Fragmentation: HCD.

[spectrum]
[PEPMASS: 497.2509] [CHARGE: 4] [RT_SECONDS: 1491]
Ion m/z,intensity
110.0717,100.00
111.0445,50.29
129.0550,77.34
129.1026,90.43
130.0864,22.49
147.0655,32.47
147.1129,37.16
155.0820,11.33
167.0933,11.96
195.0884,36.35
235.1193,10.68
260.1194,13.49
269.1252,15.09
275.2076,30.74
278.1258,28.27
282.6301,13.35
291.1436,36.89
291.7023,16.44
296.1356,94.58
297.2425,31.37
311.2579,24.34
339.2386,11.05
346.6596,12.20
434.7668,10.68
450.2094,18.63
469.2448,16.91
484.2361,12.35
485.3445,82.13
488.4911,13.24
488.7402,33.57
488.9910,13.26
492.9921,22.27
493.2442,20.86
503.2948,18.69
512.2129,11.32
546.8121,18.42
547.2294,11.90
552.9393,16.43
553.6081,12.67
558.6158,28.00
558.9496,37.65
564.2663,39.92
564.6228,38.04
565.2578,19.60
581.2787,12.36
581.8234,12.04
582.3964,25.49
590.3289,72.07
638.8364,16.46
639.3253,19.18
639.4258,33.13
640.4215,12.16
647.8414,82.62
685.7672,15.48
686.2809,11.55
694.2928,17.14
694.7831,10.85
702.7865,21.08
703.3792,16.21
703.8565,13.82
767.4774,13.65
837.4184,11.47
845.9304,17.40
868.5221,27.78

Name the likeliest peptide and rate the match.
{"TGHPGNQDSSHTQGPPLKK": "99%"}

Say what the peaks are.
imm(H) at 110.0717; b3 at 296.1356; y1-H2O at 129.1026; y12++ at 647.8414; y4 at 485.3445; y11++ at 590.3289; y1 at 147.1129; internal-GH at 195.0884; y2 at 275.2076; b3-H2O at 278.1258; y8 at 868.5221; y5 at 582.3964; y1-NH3 at 130.0864; prec-NH3++++ at 492.9921; prec-NH3++++ isotope at 493.2442; y12-NH3++ at 639.3253; y9++ at 503.2948; b5 at 450.2094; y10++ at 546.8121; y16++ at 845.9304; y12-H2O++ at 638.8364; y5++ at 291.7023; internal-PGN at 269.1252; y7 at 767.4774; b6++ at 282.6301; b7++ at 346.6596; internal-GH-CO at 167.0933; b6-NH3 at 547.2294; y16-NH3++ at 837.4184; internal-PG at 155.0820; internal-PGNQD at 512.2129; internal-PLK at 339.2386; y8++ at 434.7668; internal-HP at 235.1193

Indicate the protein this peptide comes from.
Cyclin-dependent kinase 8 (CDK8, P49336), residues 385 to 403.

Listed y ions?
y1, y2, y4, y5, y7, y8, y9, y10, y11, y12 and y16.

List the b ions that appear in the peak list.
b3, b5, b6 and b7.